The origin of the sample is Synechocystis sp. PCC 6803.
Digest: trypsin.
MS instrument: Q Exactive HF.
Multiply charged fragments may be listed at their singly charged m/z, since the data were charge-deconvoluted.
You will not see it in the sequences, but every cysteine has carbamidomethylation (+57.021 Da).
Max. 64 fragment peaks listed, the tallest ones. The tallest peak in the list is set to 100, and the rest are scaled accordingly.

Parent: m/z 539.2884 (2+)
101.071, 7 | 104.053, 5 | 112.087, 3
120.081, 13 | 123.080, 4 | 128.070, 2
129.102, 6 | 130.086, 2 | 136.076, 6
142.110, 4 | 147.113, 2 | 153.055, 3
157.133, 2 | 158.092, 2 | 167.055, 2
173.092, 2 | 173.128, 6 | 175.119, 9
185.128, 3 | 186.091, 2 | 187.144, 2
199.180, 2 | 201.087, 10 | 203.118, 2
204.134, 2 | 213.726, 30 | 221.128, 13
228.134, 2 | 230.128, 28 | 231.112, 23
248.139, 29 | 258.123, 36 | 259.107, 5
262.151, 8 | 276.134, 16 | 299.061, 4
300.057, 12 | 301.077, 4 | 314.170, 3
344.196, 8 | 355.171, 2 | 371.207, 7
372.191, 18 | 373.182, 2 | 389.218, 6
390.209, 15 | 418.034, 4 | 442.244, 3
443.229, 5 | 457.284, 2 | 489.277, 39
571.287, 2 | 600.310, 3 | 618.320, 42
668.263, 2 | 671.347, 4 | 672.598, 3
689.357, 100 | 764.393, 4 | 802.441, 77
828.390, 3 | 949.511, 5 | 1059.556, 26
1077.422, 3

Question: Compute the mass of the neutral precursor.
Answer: Result 1076.562 Da; calc: (m/z − 1.00728) × 2.

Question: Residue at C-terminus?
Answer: Arginine (R).

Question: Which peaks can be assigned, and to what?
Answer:
175.119 y1 +R
262.151 y2 +S
390.209 y3 +Q
489.277 y4 +V
618.320 y5 +E
689.357 y6 +A
802.441 y7 +I
949.511 y8 +F
276.134 b2 +QF
389.218 b3 +I
158.092 y1-NH3
373.182 y3-NH3
600.310 y5-H2O
258.123 b2-H2O
259.107 b2-NH3
371.207 b3-H2O
372.191 b3-NH3
442.244 b4-H2O
443.229 b4-NH3
571.287 b5-H2O
101.071 a1
248.139 a2
157.133 IA-CO internal
173.092 AE-CO internal
185.128 IA internal
201.087 AE internal
228.134 VQ internal
314.170 IAE internal
112.087 imm R-NH3
120.081 imm F

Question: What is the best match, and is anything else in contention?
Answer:
- QFIAEVQSR, 0.99

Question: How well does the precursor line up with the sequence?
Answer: The error is +0.7 ppm relative to the theoretical m/z of 539.2880.